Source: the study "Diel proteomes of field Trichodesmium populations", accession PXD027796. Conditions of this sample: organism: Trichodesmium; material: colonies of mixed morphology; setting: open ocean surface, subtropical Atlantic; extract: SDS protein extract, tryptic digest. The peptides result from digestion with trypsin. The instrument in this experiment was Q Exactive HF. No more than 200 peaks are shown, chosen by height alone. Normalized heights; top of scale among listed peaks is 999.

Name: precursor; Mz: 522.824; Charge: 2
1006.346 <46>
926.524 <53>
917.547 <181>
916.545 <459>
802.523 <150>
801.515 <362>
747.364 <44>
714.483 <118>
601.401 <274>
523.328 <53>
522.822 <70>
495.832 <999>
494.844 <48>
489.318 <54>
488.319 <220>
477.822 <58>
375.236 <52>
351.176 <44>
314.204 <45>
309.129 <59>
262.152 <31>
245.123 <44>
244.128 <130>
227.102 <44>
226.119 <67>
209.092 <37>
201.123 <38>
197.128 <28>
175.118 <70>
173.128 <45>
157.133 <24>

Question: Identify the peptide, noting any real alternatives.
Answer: KDSLLLLSR [0.99]

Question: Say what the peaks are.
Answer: 173.128 internal-SL-CO, 175.118 y1, 201.123 internal-SL, 226.119 b2-H2O, 227.102 b2-NH3, 244.128 b2, 245.123 y2-NH3, 262.152 y2, 314.204 internal-SLL, 375.236 y3, 488.319 y4, 489.318 y4 13C, 522.822 parent++, 523.328 parent++ 13C, 601.401 y5, 714.483 y6, 801.515 y7, 802.523 y7 13C, 916.545 y8, 917.547 y8 13C

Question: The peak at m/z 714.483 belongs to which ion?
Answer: At m/z 714.483: y6, corresponding to the last 6 residues (LLLLSR), charge 1+.

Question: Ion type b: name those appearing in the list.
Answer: b2.